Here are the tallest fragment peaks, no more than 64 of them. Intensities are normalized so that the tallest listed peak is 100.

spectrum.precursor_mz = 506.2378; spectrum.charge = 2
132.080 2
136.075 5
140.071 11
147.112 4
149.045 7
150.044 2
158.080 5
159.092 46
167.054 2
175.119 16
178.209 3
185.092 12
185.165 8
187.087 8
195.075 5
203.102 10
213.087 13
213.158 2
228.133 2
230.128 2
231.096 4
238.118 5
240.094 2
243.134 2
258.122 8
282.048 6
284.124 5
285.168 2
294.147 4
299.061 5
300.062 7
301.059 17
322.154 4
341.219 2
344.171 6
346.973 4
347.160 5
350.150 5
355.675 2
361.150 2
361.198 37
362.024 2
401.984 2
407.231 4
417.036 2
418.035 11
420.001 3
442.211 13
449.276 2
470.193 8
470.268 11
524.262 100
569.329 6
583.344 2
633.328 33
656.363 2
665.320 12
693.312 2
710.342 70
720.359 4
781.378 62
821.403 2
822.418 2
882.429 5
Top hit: ETAWYWR
Confidence: secure
Mods: none
Chemical formula: C49H62N12O12
Calculated monoisotopic mass: 1010.4610 Da
Error: +0.0 ppm
Peak assignments:
| m/z | ion |
|---|---|
| 524.262 | y3 |
| 710.342 | y4 |
| 781.378 | y5 |
| 159.092 | immonium W |
| 361.198 | y2 |
| 175.119 | y1 |
| 213.087 | b2-H2O |
| 203.102 | a2 |
| 258.122 | internal-AW |
| 344.171 | y2-NH3 |
| 284.124 | b3-H2O |
| 136.075 | immonium Y |
| 347.160 | y4-NH3^2 |
| 882.429 | y6 |
| 350.150 | internal-WY |
| 231.096 | b2 |
| 322.154 | internal-WY-CO |
| 230.128 | internal-AW-CO |
| 355.675 | y4^2 |
| 693.312 | y4-NH3 |

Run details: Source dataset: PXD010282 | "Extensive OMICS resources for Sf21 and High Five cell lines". Species in the dataset: Spodoptera frugiperda and Trichoplusia ni. Sample conditions: strain: High Five; material: cells; extract: tryptic peptides, high pH reversed-phase prefractionated; method: MaxQuant Andromeda peak list, HCD FTMS. Enzyme: trypsin. Processing: isotope clusters collapsed and converted to charge 1; other peaks left as measured.